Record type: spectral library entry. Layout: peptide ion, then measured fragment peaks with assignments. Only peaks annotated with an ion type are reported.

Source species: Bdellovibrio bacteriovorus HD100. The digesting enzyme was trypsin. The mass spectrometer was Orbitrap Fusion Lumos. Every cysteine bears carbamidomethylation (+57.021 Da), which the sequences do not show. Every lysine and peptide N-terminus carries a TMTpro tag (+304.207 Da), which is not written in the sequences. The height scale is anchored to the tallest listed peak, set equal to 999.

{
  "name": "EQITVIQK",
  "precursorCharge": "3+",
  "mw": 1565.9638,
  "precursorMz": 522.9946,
  "peak_list": [[242.150, 44, "internal QI"], [281.680, 120, "y2-NH3++"], [290.193, 54, "y2++"], [305.214, 230, "intact tag"], [406.262, 37, "a1"], [434.257, 407, "b1"], [451.320, 979, "y1"], [534.318, 67, "a2"], [561.366, 96, "y2-H2O"], [562.315, 999, "b2"], [562.354, 207, "y2-NH3"], [579.378, 690, "y2"], [647.405, 104, "a3"], [675.399, 439, "b3"], [692.463, 420, "y3"], [758.437, 728, "b4-H2O"], [776.447, 519, "b4"], [791.531, 84, "y4"], [847.519, 24, "a5"], [857.506, 154, "b5-H2O"], [875.513, 211, "b5"], [892.579, 24, "y5"], [988.605, 41, "b6"]]
}
Confidence: 99%

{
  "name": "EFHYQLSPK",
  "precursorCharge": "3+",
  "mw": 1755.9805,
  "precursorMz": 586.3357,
  "peak_list": [[110.071, 397, "Imm-H"], [274.690, 112, "y2++"], [285.135, 39, "internal FH"], [292.129, 121, "internal YQ"], [305.214, 141, "intact tag"], [359.696, 943, "b3++"], [434.257, 375, "b1"], [441.227, 363, "b4++"], [451.320, 342, "y1"], [505.257, 558, "b5++"], [548.373, 999, "y2"], [553.331, 93, "a2"], [581.325, 852, "b2"], [617.391, 38, "y3-H2O"], [635.405, 415, "y3"], [690.390, 171, "a3"], [718.384, 524, "b3"], [748.487, 206, "y4"], [853.454, 43, "a4"], [859.526, 65, "y5-NH3"], [876.550, 55, "y5"], [881.451, 135, "b4"], [1039.613, 71, "y6"]]
}
Confidence: 99%

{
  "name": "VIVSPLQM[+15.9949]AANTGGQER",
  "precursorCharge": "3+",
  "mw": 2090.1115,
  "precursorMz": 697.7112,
  "peak_list": [[305.215, 703, "intact tag"], [404.282, 653, "b1"], [517.366, 599, "b2"], [546.262, 304, "y5"], [616.434, 494, "b3"], [647.310, 320, "y6"], [685.458, 399, "b4-H2O"], [703.467, 999, "b4"], [761.354, 360, "y7"], [832.391, 557, "y8"], [903.428, 464, "y9"], [913.604, 380, "b6"], [986.467, 487, "y10-CH4SO"], [1050.459, 238, "y10"]]
}
Confidence: 99%

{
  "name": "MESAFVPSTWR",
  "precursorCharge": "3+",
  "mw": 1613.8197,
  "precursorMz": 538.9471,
  "peak_list": [[120.081, 296, "Imm-F"], [284.161, 53, "internal VPS"], [305.214, 81, "intact tag"], [323.669, 109, "y5++"], [436.254, 79, "b1"], [549.278, 187, "y4"], [565.299, 62, "b2"], [628.320, 55, "y5-H2O"], [629.306, 95, "y5-NH3"], [634.318, 157, "b3-H2O"], [646.329, 999, "y5"], [652.329, 232, "b3"], [695.370, 110, "a4"], [705.355, 61, "b4-H2O"], [723.365, 638, "b4"], [745.405, 56, "y6"], [842.439, 84, "a5"], [870.432, 357, "b5"]]
}
Confidence: 99%

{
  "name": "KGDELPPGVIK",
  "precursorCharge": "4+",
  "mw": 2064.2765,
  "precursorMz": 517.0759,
  "peak_list": [[252.134, 110, "internal PPG"], [254.150, 40, "internal PGV"], [305.215, 59, "intact tag"], [351.202, 64, "internal PPGV"], [369.263, 40, "b1++"], [409.277, 80, "y5++"], [451.320, 634, "y1"], [455.286, 358, "b3++"], [457.803, 189, "y6++"], [519.807, 840, "b4++"], [564.404, 347, "y2"], [576.349, 999, "b5++"], [624.877, 85, "b6++"], [701.913, 288, "b8++"], [720.496, 97, "y4"], [817.550, 137, "y5"], [1038.612, 52, "b4"], [1151.695, 76, "b5"]]
}
Confidence: 99%